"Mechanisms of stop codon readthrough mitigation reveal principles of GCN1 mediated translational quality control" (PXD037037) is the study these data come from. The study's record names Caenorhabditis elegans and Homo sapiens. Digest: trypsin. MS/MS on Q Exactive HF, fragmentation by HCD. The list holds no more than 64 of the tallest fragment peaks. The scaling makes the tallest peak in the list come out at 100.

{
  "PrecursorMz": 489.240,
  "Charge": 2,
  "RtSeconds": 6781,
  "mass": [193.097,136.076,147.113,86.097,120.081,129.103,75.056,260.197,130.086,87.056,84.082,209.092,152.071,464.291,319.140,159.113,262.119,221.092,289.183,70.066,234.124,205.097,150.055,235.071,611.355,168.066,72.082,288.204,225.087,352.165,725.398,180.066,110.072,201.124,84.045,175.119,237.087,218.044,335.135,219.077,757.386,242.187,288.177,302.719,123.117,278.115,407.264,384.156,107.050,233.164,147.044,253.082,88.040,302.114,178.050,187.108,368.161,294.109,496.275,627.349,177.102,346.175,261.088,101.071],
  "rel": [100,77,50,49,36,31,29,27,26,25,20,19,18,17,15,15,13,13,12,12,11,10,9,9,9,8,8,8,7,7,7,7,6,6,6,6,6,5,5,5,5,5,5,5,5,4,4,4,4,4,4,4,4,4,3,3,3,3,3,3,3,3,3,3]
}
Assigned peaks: 147.113 (y1 +K); 757.386 (y6); 221.092 (b2 +YG); 335.135 (b3 +N); 129.103 (y1-18); 130.086 (y1-17); 187.108 (y2-17); 193.097 (a2); 84.082 (imm. K-17); 86.097 (imm. L/I); 87.056 (imm. N); 136.076 (imm. Y)
Proposed peptides:
1) YGNYLYGK (moderate, 80%)
2) other (very weak, 20%)